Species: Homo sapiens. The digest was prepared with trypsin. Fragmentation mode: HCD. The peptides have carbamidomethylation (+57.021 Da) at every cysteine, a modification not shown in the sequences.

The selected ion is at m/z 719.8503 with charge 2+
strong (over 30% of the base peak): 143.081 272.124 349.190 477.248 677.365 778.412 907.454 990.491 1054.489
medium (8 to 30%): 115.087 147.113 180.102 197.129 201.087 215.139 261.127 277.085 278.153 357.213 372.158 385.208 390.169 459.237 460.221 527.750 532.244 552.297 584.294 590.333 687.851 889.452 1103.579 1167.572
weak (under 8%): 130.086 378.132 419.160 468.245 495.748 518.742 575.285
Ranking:
1) AAEIM(ox)ETSIQAMK (confidence 0.99)
Molecular formula: C59H103N15O22S2 | Calculated mass: 1437.6844 Da | Cleavages seen: 11 of 12 | Source protein: Thyroid peroxidase (TPO, P07202) | Protein positions: 90-102 | Residues the ladder does not order: none
Fragment ions: 147.113 -> y1, 278.153 -> y2, 349.190 -> y3, 477.248 -> y4, 590.333 -> y5, 677.365 -> y6, 778.412 -> y7, 907.454 -> y8, 1054.489 -> y9, 527.750 -> y9++, 1167.572 -> y10, 584.294 -> y10++, 143.081 -> b2, 272.124 -> b3, 385.208 -> b4, 532.244 -> b5, 130.086 -> y1-NH3, 261.127 -> y2-NH3, 459.237 -> y4-H2O, 460.221 -> y4-NH3, 889.452 -> y8-H2O, 990.491 -> y9-CH4SO, 495.748 -> y9-CH4SO++, 518.742 -> y9-H2O++, 1103.579 -> y10-CH4SO, 575.285 -> y10-H2O++, 468.245 -> b5-CH4SO, 115.087 -> a2, 357.213 -> a4, 687.851 -> p-CH4SO++, 201.087 -> internal AE, 277.085 -> internal M(ox)E, 372.158 -> internal EIM(ox)-H2O, 378.132 -> internal M(ox)ET, 390.169 -> internal EIM(ox)